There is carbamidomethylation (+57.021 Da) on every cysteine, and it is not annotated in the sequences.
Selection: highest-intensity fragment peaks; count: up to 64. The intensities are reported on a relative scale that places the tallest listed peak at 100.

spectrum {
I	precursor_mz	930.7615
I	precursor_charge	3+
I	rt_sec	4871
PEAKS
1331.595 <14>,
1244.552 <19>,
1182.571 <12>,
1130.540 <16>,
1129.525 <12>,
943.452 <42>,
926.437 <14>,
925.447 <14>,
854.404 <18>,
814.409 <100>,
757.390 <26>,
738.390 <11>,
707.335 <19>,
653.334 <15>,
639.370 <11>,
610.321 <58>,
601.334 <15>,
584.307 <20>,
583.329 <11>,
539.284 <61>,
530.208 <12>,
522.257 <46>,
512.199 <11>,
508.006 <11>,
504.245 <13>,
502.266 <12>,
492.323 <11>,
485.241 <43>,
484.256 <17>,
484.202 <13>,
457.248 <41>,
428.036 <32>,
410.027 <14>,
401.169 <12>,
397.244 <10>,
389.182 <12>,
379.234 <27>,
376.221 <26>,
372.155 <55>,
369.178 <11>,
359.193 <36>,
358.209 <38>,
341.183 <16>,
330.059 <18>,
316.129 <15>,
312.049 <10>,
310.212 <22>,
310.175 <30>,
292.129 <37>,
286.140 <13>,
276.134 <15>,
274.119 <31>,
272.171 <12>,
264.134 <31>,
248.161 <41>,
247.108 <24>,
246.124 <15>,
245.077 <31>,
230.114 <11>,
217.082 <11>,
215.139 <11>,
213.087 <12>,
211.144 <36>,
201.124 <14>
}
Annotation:
int SI: 201.124
int PI: 211.144
int ES: 217.082
int QT: 230.114
int ED: 245.077
y2: 248.161
a2: 264.134
b2-H2O: 274.119
int GFA: 276.134
int DGL: 286.140
b2: 292.129
int PIV: 310.212
int WE: 316.129
y3-H2O: 358.209
y3-NH3: 359.193
b3-NH3: 372.155
y3: 376.221
b3: 389.182
int PIVS: 397.244
int DGLD: 401.169
b4-H2O: 484.256
b4-NH3: 485.241
b4: 502.266
y4-NH3: 522.257
y4: 539.284
b5-H2O: 583.329
b5-NH3: 584.307
b5: 601.334
y5: 610.321
int PIVSIE: 639.370
y6: 757.390
y7: 814.409
y8-H2O: 925.447
y8-NH3: 926.437
y8: 943.452
y9: 1129.525
y10: 1244.552
y11: 1331.595
Match: QYPIVSIEDGLDESDWEGFAYQTK 99%
Modified residues: none | Calculated monoisotopic mass: 2789.2708 Da | Error: -2.9 ppm | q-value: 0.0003 | Protein: Enolase (eno, A6TD53) | Location: 283-306 | Protein's organism: Klebsiella pneumoniae | Neutral mass: 2789.263 Da

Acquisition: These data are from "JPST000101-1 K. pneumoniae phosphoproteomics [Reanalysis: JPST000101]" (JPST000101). Origin (species): Klebsiella pneumoniae. The enzyme used for digestion was trypsin. Measurements were performed with TripleTOF 5600 as the instrument.